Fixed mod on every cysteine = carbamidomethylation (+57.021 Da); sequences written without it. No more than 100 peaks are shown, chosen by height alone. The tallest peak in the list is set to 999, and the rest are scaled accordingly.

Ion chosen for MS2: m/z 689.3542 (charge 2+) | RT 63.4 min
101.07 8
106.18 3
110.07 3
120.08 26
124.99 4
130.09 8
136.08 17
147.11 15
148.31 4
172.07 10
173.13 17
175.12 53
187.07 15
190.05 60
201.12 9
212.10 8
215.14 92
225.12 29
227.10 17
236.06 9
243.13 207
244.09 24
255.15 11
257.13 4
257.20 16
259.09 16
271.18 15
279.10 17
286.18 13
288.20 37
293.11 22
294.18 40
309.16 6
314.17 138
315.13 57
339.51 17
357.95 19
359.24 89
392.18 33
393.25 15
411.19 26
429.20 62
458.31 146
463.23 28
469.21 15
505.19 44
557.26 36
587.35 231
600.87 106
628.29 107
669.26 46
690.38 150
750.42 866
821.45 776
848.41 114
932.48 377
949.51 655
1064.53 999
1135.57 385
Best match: (+27.99)-TIADQAYEVALR
Posterior probability: 0.85
Mods: formylation on the N-terminus
Molecular formula: C60H96N16O21
Precursor mass error: +0.2 ppm
Share of listed intensity explained: 87%
Bond coverage: 10 of 11
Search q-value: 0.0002
Fragment matches:
- 175.12: y1
- 288.20: y2
- 359.24: y3
- 458.31: y4
- 587.35: y5
- 750.42: y6
- 821.45: y7
- 949.51: y8
- 1064.53: y9
- 1135.57: y10
- 243.13: b2
- 314.17: b3
- 429.20: b4
- 557.26: b5
- 628.29: b6
- 271.18: y2-NH3
- 932.48: y8-NH3
- 225.12: b2-H2O
- 411.19: b4-H2O
- 215.14: a2
- 286.18: a3
- 187.07: AD internal
- 244.09: DQ internal
- 293.11: YE internal
- 315.13: ADQ internal
- 392.18: YEV internal
- 101.07: immonium Q
- 136.08: immonium Y

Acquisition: The biological material was derived from Chlamydomonas reinhardtii. Conditions of this sample: material: cells, membrane-enriched pellet; treatment: UV-B; time: 16 h; medium: High Salt Medium. Proteolytic enzyme: trypsin. Tandem mass spectra were obtained on Q Exactive HF.